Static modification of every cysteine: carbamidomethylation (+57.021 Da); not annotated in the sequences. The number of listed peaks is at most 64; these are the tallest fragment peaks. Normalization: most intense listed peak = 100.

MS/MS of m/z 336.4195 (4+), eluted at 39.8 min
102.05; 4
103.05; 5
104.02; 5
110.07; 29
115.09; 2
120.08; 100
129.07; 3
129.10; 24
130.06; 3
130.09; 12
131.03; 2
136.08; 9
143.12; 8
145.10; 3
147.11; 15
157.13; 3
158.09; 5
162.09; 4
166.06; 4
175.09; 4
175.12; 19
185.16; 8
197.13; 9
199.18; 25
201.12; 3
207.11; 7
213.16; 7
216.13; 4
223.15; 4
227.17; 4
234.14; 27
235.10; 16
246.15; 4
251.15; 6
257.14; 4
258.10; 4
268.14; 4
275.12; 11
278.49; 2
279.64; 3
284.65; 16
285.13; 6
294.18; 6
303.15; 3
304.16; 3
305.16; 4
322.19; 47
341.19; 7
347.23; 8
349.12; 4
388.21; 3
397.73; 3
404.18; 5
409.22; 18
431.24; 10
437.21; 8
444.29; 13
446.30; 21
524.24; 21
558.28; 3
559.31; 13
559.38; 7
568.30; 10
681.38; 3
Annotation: 147.11: y1 +K; 294.18: y2 +F; 431.24: y3 +H; 568.30: y4 +H; 284.65: y4++; 681.38: y5 +I; 341.19: y5++; 397.73: y6++ +L; 349.12: b3 +NSM[Oxidation]; 129.10: y1-H2O; 130.09: y1-NH3; 388.21: IHH internal; 102.05: imm E; 110.07: imm H; 120.08: imm F
ID: NSM[Oxidation]EALIHHFK
Match probability: 99%
Formula: C59H91N17O17S
Calculated monoisotopic mass: 1341.6500 Da
Precursor mass error: -0.8 ppm
Bond coverage: 7 of 10
Measured neutral mass: 1341.649 Da
Order not shown by the fragments: N1-M3, E4-A5

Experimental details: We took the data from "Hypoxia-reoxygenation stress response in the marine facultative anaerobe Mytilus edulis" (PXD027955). Species of origin: Mytilus edulis. The sample: material: digestive gland mitochondria; extract: phosphoprotein enrichment; treatment: hypoxia-reoxygenation (10 min anoxia, 15 min reoxygenation). Digestion of the proteins employed trypsin. For these measurements the instrument was Q Exactive.